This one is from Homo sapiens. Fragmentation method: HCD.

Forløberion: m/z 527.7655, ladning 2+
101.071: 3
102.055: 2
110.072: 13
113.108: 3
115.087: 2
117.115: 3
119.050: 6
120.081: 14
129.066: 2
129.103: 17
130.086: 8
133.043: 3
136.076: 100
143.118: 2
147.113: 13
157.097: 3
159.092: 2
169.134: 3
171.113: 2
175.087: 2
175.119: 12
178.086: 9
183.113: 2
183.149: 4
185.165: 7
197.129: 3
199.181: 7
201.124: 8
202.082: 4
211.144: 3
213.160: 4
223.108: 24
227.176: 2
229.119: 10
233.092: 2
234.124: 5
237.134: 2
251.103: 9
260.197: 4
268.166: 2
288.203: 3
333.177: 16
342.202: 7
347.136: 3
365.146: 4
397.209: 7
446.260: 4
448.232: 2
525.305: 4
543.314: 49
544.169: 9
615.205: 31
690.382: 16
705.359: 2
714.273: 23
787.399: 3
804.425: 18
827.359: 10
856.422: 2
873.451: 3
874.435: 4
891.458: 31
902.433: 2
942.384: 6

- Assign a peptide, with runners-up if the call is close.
  1. YSNFPIGEK (very strong)

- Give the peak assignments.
  102.06 imm E, 120.08 imm F, 129.10 y1-H2O+, 130.09 y1-NH3+, 136.08 imm Y, 143.12 int(IG-CO), 147.11 y1+, 171.11 int(IG), 183.15 int(PI-CO), 202.08 int(SN), 211.14 int(PI), 223.11 a2+, 233.09 b2-H2O+, 251.10 b2+, 268.17 int(PIG), 333.18 y3+, 347.14 b3-H2O+, 365.15 b3+, 397.21 int(PIGE), 446.26 y4+, 525.31 y5-H2O+, 543.31 y5+, 690.38 y6+, 787.40 y7-NH3+, 804.43 y7+, 873.45 y8-H2O+, 874.44 y8-NH3+, 891.46 y8+